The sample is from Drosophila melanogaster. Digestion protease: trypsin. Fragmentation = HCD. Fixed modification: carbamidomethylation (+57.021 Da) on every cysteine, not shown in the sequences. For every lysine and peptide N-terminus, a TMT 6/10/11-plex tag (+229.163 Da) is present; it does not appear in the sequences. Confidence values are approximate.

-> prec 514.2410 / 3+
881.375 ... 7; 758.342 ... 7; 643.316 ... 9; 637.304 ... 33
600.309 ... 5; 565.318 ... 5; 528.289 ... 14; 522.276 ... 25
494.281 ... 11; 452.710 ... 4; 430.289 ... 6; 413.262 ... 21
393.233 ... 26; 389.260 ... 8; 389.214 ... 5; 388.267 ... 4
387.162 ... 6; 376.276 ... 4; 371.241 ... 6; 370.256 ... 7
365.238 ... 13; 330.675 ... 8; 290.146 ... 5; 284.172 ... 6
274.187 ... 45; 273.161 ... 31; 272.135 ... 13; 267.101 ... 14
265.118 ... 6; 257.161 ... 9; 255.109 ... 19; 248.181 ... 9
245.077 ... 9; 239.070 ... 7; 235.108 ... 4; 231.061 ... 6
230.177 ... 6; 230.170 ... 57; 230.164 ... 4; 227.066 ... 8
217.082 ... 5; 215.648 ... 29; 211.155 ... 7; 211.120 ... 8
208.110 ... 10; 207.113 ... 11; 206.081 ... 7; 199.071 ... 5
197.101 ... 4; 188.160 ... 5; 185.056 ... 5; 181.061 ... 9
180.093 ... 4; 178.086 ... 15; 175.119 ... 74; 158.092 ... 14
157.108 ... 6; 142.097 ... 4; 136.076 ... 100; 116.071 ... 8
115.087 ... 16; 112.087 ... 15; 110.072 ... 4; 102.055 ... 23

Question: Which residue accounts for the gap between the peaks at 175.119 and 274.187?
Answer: gap=99.068; residue=valine (V); residue mass=99.068

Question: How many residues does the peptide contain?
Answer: 10 residues in total.

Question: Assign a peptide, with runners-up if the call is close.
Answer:
  YEDEDDDRVR: 99%

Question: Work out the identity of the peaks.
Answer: 102.055 [imm(E)]; 112.087 [imm(R-NH3)]; 136.076 [imm(Y)]; 157.108 [y1-H2O]; 158.092 [y1-NH3]; 175.119 [y1]; 215.648 [y3(2+)]; 217.082 [int. ED-CO]; 227.066 [int. ED-H2O]; 230.170 [tag ion]; 231.061 [int. DD]; 245.077 [int. ED]; 257.161 [y2-NH3]; 272.135 [int. DR]; 273.161 [y4(2+)]; 274.187 [y2]; 330.675 [y5(2+)]; 365.238 [a1]; 387.162 [int. DDR]; 393.233 [b1]; 413.262 [y3-NH3]; 430.289 [y3]; 452.710 [y7(2+)]; 494.281 [a2]; 522.276 [b2]; 528.289 [y4-NH3]; 637.304 [b3]; 643.316 [y5-NH3]; 758.342 [y6-NH3]; 881.375 [b5]

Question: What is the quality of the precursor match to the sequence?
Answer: Calculated m/z 514.2407 implies an error of +0.5 ppm.

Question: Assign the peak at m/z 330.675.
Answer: m/z 330.675: y5(2+), the last 5 residues (DDRVR), charge 2+.

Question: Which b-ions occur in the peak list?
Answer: b1, b2, b3 and b5.